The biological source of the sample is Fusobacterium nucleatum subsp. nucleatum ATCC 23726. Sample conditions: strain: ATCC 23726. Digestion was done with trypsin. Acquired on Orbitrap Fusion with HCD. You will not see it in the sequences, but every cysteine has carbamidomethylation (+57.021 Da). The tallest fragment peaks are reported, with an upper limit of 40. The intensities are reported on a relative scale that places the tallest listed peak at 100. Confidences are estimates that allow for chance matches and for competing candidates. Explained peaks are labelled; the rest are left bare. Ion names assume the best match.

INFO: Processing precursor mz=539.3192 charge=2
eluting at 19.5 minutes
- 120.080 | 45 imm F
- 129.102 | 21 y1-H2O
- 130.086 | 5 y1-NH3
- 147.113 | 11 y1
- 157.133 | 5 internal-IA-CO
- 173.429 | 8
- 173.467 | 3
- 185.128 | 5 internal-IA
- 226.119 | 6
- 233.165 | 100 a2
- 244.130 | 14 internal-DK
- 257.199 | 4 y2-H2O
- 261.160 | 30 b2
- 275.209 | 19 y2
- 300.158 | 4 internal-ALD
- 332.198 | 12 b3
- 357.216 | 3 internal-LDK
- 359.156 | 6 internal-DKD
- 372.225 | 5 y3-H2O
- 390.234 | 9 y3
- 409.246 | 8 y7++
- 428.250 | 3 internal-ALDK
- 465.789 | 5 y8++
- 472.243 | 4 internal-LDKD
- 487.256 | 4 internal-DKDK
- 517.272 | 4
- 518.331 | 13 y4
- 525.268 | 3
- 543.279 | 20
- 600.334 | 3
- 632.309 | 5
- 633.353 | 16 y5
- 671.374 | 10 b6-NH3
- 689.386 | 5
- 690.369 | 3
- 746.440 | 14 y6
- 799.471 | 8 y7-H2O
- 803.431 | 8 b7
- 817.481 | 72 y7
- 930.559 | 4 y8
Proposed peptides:
1. FIALDKDKK [99%]
Theoretical neutral mass: 1076.6230 Da; Intensity explained: 88%; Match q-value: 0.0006; Protein: L-serine ammonia-lyase (sdaA, D5RCJ4); Taxon: Fusobacterium nucleatum; Observed mass: 1076.624 Da